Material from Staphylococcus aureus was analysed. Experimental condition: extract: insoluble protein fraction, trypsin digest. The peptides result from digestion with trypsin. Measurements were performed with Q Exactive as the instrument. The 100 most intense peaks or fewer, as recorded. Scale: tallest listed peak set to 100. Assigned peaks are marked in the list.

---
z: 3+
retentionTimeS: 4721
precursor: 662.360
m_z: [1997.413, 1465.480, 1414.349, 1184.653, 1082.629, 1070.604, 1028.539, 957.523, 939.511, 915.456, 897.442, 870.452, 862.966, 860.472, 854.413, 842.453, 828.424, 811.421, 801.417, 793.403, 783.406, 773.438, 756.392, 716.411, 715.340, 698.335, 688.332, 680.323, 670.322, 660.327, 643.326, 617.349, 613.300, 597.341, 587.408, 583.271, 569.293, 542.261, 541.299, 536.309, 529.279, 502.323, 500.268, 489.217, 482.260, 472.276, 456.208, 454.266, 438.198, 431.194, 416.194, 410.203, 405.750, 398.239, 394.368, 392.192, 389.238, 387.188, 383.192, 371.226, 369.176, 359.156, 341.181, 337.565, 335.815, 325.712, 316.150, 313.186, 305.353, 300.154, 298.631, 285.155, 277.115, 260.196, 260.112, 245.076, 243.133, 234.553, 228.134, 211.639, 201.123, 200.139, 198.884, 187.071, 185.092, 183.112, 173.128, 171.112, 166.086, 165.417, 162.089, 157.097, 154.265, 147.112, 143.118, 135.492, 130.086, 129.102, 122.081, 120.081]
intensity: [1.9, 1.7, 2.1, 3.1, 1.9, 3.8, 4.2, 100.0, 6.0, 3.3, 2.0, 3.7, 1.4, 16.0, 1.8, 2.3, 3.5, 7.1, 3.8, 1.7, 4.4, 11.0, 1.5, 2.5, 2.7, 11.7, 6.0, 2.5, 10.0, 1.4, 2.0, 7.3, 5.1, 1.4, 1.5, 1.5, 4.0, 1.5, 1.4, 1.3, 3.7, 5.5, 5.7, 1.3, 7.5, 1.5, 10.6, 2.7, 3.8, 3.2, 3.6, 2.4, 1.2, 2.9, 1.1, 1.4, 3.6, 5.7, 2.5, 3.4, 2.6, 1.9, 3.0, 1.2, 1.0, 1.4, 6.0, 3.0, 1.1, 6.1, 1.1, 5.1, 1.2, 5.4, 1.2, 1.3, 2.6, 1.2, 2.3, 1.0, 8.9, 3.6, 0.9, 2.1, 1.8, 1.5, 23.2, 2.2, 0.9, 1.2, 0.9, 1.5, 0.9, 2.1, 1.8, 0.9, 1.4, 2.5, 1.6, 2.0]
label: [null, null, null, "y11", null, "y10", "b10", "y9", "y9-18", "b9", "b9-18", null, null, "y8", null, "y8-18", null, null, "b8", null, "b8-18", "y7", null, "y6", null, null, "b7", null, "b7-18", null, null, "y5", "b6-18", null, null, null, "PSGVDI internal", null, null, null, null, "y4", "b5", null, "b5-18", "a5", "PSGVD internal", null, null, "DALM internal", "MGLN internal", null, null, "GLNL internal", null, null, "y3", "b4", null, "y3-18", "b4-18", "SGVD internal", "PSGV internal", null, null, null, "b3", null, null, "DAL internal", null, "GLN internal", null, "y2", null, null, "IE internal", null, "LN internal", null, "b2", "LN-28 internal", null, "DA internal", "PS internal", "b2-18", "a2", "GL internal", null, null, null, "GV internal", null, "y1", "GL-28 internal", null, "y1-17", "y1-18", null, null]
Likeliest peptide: TVDALMGLNLPSGVDIEIK
Reliability: very high
Modifications: none | Molecular formula: C87H149N21O29S | Intensity explained: 77% | Bonds covered: 16 of 18 | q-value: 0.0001 | Protein: Small ribosomal subunit protein uS10 (rpsJ, Q931G5) | Position in protein: 83-101 | Protein's organism: Staphylococcus aureus | Neutral mass: 1984.058 Da